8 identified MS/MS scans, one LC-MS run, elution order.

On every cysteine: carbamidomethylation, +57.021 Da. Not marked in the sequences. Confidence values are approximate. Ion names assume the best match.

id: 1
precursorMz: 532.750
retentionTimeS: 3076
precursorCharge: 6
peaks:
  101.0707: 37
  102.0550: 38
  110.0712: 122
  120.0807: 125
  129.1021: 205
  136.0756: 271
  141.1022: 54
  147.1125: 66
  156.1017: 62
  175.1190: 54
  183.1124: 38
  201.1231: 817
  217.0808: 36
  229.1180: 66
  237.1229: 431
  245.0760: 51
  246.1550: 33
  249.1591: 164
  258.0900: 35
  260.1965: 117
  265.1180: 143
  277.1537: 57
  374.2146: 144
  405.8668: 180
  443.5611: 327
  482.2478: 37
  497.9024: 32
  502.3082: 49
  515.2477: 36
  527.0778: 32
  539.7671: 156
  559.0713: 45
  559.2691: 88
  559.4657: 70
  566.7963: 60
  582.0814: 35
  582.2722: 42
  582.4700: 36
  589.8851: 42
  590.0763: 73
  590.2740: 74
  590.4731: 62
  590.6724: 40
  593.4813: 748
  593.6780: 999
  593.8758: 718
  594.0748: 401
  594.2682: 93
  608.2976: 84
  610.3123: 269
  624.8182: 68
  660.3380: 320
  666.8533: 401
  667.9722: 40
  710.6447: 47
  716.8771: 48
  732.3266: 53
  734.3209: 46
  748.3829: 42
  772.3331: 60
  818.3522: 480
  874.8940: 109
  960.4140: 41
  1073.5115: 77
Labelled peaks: 175.1190 = y1 +R | 246.1550 = y2 +A | 374.2146 = y3 +Q | 502.3082 = y4 +K | 539.7671 = y9++ | 608.2976 = y10++ +H | 405.8668 = y10+++ | 443.5611 = y11+++ +L | 229.1180 = b2 +DI | 874.8940 = b15++ | 201.1231 = a2 | 101.0707 = imm. Q | 102.0550 = imm. E | 110.0712 = imm. H | 120.0807 = imm. F | 136.0756 = imm. Y
Leading candidate: DIGDINRTNERDEGYDLHDEANFKQAR
Confidence: 0.90
Mods: none | Theoretical neutral mass: 3190.4664 Da

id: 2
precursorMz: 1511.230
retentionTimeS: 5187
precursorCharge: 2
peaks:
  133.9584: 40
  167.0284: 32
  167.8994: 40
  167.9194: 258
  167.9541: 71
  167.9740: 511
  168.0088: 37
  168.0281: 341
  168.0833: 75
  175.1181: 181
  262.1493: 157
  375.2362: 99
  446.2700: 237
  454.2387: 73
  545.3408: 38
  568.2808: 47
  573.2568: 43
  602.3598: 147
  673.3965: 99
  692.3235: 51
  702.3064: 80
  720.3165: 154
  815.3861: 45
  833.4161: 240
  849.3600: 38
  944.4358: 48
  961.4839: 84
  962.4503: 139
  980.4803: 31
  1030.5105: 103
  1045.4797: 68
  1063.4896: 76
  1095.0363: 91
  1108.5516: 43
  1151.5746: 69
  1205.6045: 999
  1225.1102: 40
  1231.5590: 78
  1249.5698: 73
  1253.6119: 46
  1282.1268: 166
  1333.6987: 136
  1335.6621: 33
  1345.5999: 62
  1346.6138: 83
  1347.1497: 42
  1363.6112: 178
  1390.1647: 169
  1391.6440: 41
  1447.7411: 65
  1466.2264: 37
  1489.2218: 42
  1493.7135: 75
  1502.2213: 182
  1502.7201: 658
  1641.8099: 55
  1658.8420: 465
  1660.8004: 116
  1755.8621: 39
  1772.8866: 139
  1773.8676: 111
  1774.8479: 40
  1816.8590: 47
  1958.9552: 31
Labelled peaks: 175.1181 = y1 +R | 262.1493 = y2 +S | 375.2362 = y3 +L | 446.2700 = y4 +A | 545.3408 = y5 +V | 602.3598 = y6 +G | 673.3965 = y7 +A | 961.4839 = y9 +QC | 1108.5516 = y10 +F | 1205.6045 = y11 +P | 1333.6987 = y12 +K | 1447.7411 = y13 +N | 1658.8420 = y15 +PN | 1772.8866 = y16 +N | 1958.9552 = y17 +W | 1030.5105 = y18++ +T | 1151.5746 = y20++ +IE | 1225.1102 = y21++ +F | 1253.6119 = y22++ +G | 1282.1268 = y23++ +G | 1390.1647 = y25++ +SE | 573.2568 = b6 | 720.3165 = b7 +F | 962.4503 = b9 +IE | 1063.4896 = b10 +T | 1249.5698 = b11 +W | 1363.6112 = b12 +N | 1816.8590 = b16 | 1641.8099 = y15-NH3 | 1755.8621 = y16-NH3 | 702.3064 = b7-H2O | 815.3861 = b8-H2O | 944.4358 = b9-H2O | 1045.4797 = b10-H2O | 1231.5590 = b11-H2O | 1345.5999 = b12-H2O | 692.3235 = a7 | 1502.2213 = prec-H2O++ | 1502.7201 = prec-NH3++ | 454.2387 = int(PNNK) | 1346.6138 = b12-H2O 13C
Leading candidate: IESEGGFIETWNPNNKPFQCAGVALSR
Confidence: 0.99
Mods: only the fixed ones | Theoretical neutral mass: 3020.4451 Da

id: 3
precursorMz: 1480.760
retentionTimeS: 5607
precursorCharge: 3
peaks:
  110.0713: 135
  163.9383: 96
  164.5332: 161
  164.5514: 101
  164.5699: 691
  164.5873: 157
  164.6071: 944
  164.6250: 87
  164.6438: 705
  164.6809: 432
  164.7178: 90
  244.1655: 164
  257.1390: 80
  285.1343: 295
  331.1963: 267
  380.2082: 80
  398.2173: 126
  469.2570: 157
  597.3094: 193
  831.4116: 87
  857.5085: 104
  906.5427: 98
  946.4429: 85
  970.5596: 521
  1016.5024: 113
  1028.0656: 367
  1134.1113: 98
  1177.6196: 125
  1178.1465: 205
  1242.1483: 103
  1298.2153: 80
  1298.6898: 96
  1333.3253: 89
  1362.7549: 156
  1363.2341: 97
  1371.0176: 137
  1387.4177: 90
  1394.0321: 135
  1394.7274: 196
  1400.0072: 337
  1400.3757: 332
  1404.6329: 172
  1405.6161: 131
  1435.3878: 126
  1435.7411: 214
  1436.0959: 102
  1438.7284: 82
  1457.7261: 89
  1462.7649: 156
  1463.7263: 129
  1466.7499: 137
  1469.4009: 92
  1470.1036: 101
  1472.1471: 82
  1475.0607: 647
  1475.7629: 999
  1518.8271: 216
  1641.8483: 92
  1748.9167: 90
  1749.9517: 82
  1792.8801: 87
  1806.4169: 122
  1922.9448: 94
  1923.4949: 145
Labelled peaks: 244.1655 = y2 +PK | 331.1963 = y3 +S | 857.5085 = y9 | 970.5596 = y18++ | 1028.0656 = y19++ +D | 1134.1113 = y21++ +PD | 1177.6196 = y22++ +S | 1298.2153 = y24++ +LQ | 1518.8271 = y28++ | 285.1343 = b2 +HF | 398.2173 = b3 +L | 469.2570 = b4 +A | 597.3094 = b5 +Q | 831.4116 = b7 +SF | 1404.6329 = b12 | 380.2082 = b3-H2O | 257.1390 = a2 | 1475.0607 = prec-NH3+++ | 110.0713 = imm. H
Leading candidate: HFLAQSFNTNEDIAEKLQSPDDERKQIVTVEGGLSVISPK
Confidence: 0.90
Mods: none | Theoretical neutral mass: 4439.2609 Da

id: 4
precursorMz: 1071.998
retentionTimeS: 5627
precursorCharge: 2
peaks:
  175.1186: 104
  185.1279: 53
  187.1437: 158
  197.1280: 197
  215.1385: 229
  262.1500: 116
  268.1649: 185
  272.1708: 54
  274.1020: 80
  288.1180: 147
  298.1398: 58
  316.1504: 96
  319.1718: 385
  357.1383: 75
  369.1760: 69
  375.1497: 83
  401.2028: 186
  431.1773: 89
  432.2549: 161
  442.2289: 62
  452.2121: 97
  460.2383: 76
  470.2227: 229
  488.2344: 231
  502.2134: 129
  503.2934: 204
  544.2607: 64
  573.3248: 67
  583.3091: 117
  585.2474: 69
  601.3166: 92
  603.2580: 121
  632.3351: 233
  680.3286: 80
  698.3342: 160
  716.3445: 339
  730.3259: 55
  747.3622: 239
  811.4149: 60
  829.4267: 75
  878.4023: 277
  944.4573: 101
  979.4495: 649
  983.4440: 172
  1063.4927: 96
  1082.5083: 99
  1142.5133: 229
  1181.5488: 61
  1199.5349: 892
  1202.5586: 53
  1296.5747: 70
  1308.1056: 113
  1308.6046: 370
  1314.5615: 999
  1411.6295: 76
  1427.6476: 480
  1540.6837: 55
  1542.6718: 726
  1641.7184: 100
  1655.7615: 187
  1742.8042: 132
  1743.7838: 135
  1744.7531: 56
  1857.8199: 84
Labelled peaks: 175.1186 = y1 +R | 262.1500 = y2 +S | 319.1718 = y3 +G | 432.2549 = y4 +L | 503.2934 = y5 +A | 632.3351 = y6 +E | 747.3622 = y7 +D | 878.4023 = y8 +M | 979.4495 = y9 +T | 1142.5133 = y10 +Y | 1199.5349 = y11 +G | 1314.5615 = y12 +D | 1427.6476 = y13 +L | 1542.6718 = y14 +D | 1655.7615 = y15 +L | 1857.8199 = y17 +DS | 215.1385 = b2 +IT | 401.2028 = b4 +AD | 488.2344 = b5 +S | 601.3166 = b6 +L | 716.3445 = b7 +D | 829.4267 = b8 +L | 944.4573 = b9 +D | 197.1280 = b2-H2O | 268.1649 = b3-H2O | 470.2227 = b5-H2O | 583.3091 = b6-H2O | 698.3342 = b7-H2O | 811.4149 = b8-H2O | 187.1437 = a2 | 460.2383 = a5 | 573.3248 = a6 | 185.1279 = int(AL) | 274.1020 = int(ADS) | 288.1180 = int(TAD) | 298.1398 = int(DSL-H2O) | 316.1504 = int(DSL) | 375.1497 = int(TADS) | 431.1773 = int(DSLD)
Leading candidate: ITADSLDLDGYTMDEALGSR
Confidence: 0.99
Mods: none | Theoretical neutral mass: 2141.9787 Da

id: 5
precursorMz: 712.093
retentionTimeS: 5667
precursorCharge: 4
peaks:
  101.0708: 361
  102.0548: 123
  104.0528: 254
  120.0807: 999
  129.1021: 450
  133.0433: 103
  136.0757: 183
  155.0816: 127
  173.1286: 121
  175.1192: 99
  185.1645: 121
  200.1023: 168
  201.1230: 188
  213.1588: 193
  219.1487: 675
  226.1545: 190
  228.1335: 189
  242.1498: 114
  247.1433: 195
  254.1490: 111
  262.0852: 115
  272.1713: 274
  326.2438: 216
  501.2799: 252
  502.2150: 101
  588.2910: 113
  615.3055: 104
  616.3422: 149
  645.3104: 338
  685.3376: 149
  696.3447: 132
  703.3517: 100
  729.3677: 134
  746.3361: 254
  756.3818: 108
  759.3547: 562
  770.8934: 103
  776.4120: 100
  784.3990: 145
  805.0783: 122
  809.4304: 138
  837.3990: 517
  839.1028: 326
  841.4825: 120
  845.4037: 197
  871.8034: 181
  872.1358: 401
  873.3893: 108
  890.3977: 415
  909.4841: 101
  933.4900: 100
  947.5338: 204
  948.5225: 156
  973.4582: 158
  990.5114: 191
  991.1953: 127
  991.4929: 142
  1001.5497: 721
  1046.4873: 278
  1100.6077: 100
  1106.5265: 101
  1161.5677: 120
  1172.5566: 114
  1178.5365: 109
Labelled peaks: 175.1192 = y1 +R | 272.1713 = y2 +P | 588.2910 = y5 +GMQ | 645.3104 = y6 +G | 759.3547 = y7 +N | 890.3977 = y8 +M | 1046.4873 = y10 +GV | 837.3990 = y16++ | 201.1230 = b2 +IS | 502.2150 = b5 +GED | 615.3055 = b6 +L | 746.3361 = b7 +M | 845.4037 = b8 +V | 973.4582 = b9 +Q | 1172.5566 = b11 +AQ | 173.1286 = a2 | 254.1490 = int(PGV) | 101.0708 = imm. Q | 102.0548 = imm. E | 104.0528 = imm. M | 133.0433 = imm. C(cam)
Leading candidate: ISGEDLMVQAQPGVTCLGVMNGGMQPR
Confidence: 0.99
Mods: only the fixed ones | Theoretical neutral mass: 2844.3391 Da

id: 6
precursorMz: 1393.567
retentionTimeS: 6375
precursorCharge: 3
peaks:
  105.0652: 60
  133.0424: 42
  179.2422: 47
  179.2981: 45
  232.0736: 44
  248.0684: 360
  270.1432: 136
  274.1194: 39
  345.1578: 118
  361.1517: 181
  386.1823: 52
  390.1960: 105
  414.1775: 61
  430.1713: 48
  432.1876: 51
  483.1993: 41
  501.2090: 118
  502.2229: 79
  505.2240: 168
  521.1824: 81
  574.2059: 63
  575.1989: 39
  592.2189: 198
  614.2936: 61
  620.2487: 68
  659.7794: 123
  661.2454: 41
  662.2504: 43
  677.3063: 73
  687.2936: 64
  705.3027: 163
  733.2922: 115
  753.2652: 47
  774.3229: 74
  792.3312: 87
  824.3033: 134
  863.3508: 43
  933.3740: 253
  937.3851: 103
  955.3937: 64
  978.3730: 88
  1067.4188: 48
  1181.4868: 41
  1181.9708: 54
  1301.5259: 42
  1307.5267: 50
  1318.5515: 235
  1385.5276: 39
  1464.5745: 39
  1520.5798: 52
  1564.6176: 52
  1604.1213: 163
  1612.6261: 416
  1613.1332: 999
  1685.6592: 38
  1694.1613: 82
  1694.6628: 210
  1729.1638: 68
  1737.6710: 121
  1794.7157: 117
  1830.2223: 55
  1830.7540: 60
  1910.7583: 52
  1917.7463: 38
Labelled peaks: 390.1960 = y3 +KEN | 505.2240 = y4 +D | 620.2487 = y5 +D | 933.3740 = y8 +PSE | 1318.5515 = y11 +PCK | 659.7794 = y11++ | 1917.7463 = y15 | 1067.4188 = y17++ +TD | 1464.5745 = y23++ | 1612.6261 = y26++ +PAQ | 1694.1613 = y27++ +Y | 1737.6710 = y28++ +S | 248.0684 = b2 +SC | 361.1517 = b3 +I | 521.1824 = b4 +C | 592.2189 = b5 +A | 705.3027 = b6 +L | 792.3312 = b7 +S | 955.3937 = b8 +Y | 1301.5259 = y11-NH3 | 1604.1213 = y26-NH3++ | 1685.6592 = y27-NH3++ | 1729.1638 = y28-NH3++ | 574.2059 = b5-H2O | 687.2936 = b6-H2O | 774.3229 = b7-H2O | 937.3851 = b8-H2O | 677.3063 = a6 | 232.0736 = int(CA) | 274.1194 = int(CI) | 345.1578 = int(ICA) | 386.1823 = int(PCK) | 432.1876 = int(CALS) | 133.0424 = imm. C(cam) | 1613.1332 = y26++ 13C | 1694.6628 = y27++ 13C
Leading candidate: SCICALSYPAQCFCVDITDFCYEPCKPSEDDKEN
Confidence: 0.90
Mods: only the fixed ones | Theoretical neutral mass: 4177.6818 Da

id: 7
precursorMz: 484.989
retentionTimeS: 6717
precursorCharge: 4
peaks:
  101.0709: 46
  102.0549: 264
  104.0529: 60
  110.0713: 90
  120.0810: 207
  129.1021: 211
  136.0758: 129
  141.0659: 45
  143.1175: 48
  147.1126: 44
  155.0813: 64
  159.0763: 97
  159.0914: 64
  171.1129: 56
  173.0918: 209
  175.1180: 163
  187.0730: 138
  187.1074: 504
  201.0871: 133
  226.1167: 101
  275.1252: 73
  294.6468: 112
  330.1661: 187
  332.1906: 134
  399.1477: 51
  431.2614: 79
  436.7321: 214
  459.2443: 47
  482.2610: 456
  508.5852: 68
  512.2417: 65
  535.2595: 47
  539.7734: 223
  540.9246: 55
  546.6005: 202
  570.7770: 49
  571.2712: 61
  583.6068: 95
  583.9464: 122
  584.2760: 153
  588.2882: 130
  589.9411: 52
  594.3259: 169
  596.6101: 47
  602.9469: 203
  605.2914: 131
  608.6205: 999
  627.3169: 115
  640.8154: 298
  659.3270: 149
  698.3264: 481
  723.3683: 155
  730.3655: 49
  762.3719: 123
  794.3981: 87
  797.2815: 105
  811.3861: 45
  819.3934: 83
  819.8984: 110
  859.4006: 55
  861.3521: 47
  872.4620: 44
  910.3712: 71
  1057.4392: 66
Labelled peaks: 175.1180 = y1 +R | 482.2610 = y7++ | 539.7734 = y8++ +D | 605.2914 = y9++ +M | 640.8154 = y10++ +A | 698.3264 = y11++ +D | 762.3719 = y12++ +K | 508.5852 = y12+++ | 819.3934 = y13++ +N | 546.6005 = y13+++ | 608.6205 = y15+++ +GE | 171.1129 = b2 +IG | 859.4006 = b8 | 143.1175 = a2 | 159.0763 = int(GE-CO) | 187.0730 = int(GE) | 102.0549 = imm. E | 104.0529 = imm. M | 120.0810 = imm. F | 159.0914 = imm. W | 819.8984 = y13++ 13C
Leading candidate: IGENKDAMDGWFRLER
Confidence: 0.99
Mods: none | Theoretical neutral mass: 1935.9261 Da
Probable second peptide in the scan: HHLAEAAEYVGQK, 3+, precursor 484.91. Ions: 147.1126 = y1 | 275.1252 = b2 | 332.1906 = y3 | 431.2614 = y4 | 459.2443 = b4 | 588.2882 = b5 | 594.3259 = y5 | 659.3270 = b6 | 723.3683 = y6 | 730.3655 = b7 | 794.3981 = y7

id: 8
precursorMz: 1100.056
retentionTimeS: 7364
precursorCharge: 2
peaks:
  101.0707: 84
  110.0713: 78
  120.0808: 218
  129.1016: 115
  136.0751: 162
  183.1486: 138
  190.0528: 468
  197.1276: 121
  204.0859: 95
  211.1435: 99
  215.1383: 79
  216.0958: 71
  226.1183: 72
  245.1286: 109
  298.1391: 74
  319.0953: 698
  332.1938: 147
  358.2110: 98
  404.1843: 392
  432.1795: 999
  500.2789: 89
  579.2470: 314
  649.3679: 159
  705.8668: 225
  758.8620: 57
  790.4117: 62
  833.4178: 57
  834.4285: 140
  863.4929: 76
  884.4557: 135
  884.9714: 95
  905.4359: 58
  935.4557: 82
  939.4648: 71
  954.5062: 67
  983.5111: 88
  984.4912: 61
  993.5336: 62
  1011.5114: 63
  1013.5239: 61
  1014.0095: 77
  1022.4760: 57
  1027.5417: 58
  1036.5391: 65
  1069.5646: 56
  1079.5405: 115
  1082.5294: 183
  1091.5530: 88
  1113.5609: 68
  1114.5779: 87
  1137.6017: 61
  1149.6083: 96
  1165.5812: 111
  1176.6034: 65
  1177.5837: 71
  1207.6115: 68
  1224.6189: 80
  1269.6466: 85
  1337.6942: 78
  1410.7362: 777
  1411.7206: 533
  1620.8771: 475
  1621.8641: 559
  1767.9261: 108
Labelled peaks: 332.1938 = y4 | 649.3679 = y7 +GFI | 863.4929 = y9 +TL | 1410.7362 = y14 | 705.8668 = y14++ | 1620.8771 = y16 +PI | 1767.9261 = y17 +F | 884.4557 = y17++ | 190.0528 = b1 +(+42.01)-M(+15.99) | 319.0953 = b2 +E | 432.1795 = b3 +I | 579.2470 = b4 +F | 129.1016 = y1-H2O | 1224.6189 = y12-H2O | 939.4648 = b8-H2O | 404.1843 = a3 | 1091.5530 = prec-NH3++ | 183.1486 = int(PI-CO) | 197.1276 = int(TL-H2O) | 211.1435 = int(PI) | 215.1383 = int(TL) | 245.1286 = int(FP) | 298.1391 = int(PAE) | 358.2110 = int(IFP) | 120.0808 = imm. F | 136.0751 = imm. Y
Leading candidate: (+42.01)-M(+15.99)EIFPIPAESYTLGFIGAGK
Confidence: 0.90
Mods: acetylation on the N-terminus and oxidation on M1 | Theoretical neutral mass: 2198.0969 Da

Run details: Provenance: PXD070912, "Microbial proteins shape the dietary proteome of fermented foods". Experimental condition: material: tempeh; extract: SDS lysate, S-Trap tryptic peptides. Proteolytic enzyme: trypsin. Spectra were acquired by HCD fragmentation; the instrument was Orbitrap Exploris 480.